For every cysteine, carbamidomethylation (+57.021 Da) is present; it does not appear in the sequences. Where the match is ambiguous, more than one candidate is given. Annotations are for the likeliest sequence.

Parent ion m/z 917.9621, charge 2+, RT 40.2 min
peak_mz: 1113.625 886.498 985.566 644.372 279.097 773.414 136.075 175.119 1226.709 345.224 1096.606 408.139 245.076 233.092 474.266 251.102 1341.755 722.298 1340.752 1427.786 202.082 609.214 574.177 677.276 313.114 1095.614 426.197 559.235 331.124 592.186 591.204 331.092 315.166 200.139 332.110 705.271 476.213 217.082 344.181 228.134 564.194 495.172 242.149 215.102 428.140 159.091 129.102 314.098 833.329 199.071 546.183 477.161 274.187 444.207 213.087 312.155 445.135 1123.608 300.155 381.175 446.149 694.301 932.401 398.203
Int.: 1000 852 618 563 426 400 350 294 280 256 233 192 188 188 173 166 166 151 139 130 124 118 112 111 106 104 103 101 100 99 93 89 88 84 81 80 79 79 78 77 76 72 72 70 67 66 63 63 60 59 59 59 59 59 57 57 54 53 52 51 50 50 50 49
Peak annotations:
- y1, 175.119
- y2, 274.187
- y3, 345.224
- y4, 474.266
- y6, 644.372
- y7, 773.414
- y8, 886.498
- y9, 985.566
- y10, 1113.625
- y11, 1226.709
- y12, 1340.752
- y13, 1427.786
- b2, 279.097
- b3, 408.139
- b4, 495.172
- b5, 609.214
- b6, 722.298
- y10-H2O, 1095.614
- y10-NH3, 1096.606
- b4-H2O, 477.161
- b5-H2O, 591.204
- b5-NH3, 592.186
- b6-NH3, 705.271
- b7-NH3, 833.329
- b8-NH3, 932.401
- a2, 251.102
- a6, 694.301
- internal ES-H2O, 199.071
- internal NI-CO, 200.139
- internal SN, 202.082
- internal ES, 217.082
- internal NI, 228.134
- internal IQ, 242.149
- internal DE, 245.076
- internal LEG, 300.155
- internal ESN-H2O, 313.114
- internal DES-H2O, 314.098
- internal SNI, 315.166
- internal ESN, 331.124
- internal DES, 332.110
- internal ESNI, 444.207
- internal DESN, 446.149
- Imm-Y, 136.075
- y12 13C, 1341.755
Possible sequences:
#1 YDESNIQVLEGLEAVR | very strong
Modifications: none
Chemical formula: C79H127N21O29
Calculated monoisotopic mass: 1833.9109 Da
Bond coverage: 13 of 15
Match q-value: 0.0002
Measured neutral mass: 1833.910 Da
Residues whose order the peaks leave open: Y1-D2, G11-L12

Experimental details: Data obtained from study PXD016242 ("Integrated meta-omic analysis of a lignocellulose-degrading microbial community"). Experimental condition: organism: SEM1b microbial consortium (Ruminiclostridium thermocellum, Coprothermobacter proteolyticus, Methanothermobacter thermautotrophicus and others); material: cells from culture; medium: spruce cellulose medium; time: 13 h. Proteolytic enzyme: trypsin. MS/MS on Q Exactive, fragmentation by HCD.